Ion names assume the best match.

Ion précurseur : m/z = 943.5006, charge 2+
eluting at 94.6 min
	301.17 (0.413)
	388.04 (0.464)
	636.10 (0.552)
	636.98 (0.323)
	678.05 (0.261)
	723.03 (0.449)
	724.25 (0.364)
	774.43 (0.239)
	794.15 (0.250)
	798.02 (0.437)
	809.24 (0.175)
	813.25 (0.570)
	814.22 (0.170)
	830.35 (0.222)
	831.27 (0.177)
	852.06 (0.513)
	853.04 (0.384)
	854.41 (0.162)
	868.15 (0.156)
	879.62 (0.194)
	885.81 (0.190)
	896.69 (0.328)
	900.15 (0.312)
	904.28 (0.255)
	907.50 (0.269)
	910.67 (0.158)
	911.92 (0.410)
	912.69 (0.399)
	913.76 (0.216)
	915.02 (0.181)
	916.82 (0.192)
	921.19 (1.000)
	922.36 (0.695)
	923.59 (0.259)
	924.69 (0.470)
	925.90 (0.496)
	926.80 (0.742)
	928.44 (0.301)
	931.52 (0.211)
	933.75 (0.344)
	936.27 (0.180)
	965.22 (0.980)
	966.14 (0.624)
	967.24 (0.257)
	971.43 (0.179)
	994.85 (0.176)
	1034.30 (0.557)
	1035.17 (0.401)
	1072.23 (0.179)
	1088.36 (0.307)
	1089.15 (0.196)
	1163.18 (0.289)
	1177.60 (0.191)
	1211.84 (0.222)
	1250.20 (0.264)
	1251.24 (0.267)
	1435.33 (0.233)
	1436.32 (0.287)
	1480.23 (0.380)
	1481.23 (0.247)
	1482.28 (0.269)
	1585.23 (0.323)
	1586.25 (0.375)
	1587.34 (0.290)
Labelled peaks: 301.17 = y3; 388.04 = y4; 636.10 = y6 or b6; 723.03 = y7; 852.06 = y8; 904.28 = b9-NH3; 921.19 = b9; 922.36 = b9 13C; 965.22 = y9; 966.14 = y9 13C; 1034.30 = b10; 1035.17 = b10 13C; 1163.18 = b11; 1250.20 = y12 or b12; 1435.33 = y14
First choice: (-17.03)-QLLINADGIIESTFSPGK (confidence 0.99)
Calculated monoisotopic mass: 1884.9833 Da
Explained intensity: 36%
Backbone bonds with an ion: 6 of 17
Measured neutral mass: 1884.987 Da
Order not fixed by the main ion series: Q1-I4, N5-I9, S12-F14, P16-K18

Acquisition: Protein digestion was performed with trypsin. MS2 fragmentation method: CID. Expect fragment mass errors of up to 0.5 m/z.